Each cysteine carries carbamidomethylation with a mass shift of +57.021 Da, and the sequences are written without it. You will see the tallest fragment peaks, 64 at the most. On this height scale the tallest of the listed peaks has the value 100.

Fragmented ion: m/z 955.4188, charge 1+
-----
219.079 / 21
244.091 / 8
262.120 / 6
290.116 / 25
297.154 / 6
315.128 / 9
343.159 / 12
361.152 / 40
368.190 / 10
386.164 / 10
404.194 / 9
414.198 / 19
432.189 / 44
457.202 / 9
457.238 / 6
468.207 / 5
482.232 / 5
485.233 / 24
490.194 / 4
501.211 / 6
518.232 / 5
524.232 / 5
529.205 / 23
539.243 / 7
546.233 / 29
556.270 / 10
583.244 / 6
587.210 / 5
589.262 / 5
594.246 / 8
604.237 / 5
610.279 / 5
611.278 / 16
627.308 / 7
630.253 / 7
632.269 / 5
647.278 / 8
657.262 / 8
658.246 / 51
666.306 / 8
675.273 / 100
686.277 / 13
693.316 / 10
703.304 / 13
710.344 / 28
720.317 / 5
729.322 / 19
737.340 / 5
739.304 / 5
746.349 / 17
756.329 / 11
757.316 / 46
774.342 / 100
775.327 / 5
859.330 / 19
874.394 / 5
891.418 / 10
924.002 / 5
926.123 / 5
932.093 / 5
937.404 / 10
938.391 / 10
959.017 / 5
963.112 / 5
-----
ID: M[Oxidation]AAAANEVY
Probability: 99%
PTMs: oxidation on M1
Molecular formula: C40H62N10O15S
Calculated monoisotopic mass: 954.4117 Da
Precursor error: -0.2 ppm
Bonds covered: 7 of 8
From protein: Cytokine-like nuclear factor N-PAC (GLYR1, Q49A26)
Measured neutral mass: 954.412 Da
Peak assignments: 774.342 (b8), 675.273 (b7), 658.246 (b7-NH3), 757.316 (b8-NH3), 432.189 (b5), 361.152 (b4), 546.233 (b6), 710.344 (b8-CH4SO), 290.116 (b3), 529.205 (b6-NH3), 219.079 (b2), 414.198 (internal-ANEV), 746.349 (a8), 611.278 (b7-CH4SO), 343.159 (internal-NEV), 756.329 (b8-H2O), 368.190 (b5-CH4SO), 938.391 (prec-NH3), 891.418 (prec-CH4SO), 937.404 (prec-H2O), 386.164 (internal-AANE), 404.194 (a5), 315.128 (internal-ANE), 647.278 (a7), 244.091 (internal-NE), 657.262 (b7-H2O), 666.306 (y6), 262.120 (a3), 297.154 (b4-CH4SO), 524.232 (y4), 482.232 (b6-CH4SO), 737.340 (y7), 720.317 (y7-NH3)

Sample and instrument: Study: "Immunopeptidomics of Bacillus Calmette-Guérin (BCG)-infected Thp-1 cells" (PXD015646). The peptides went into the measurement without being digested by a protease. Recorded on Orbitrap Fusion Lumos.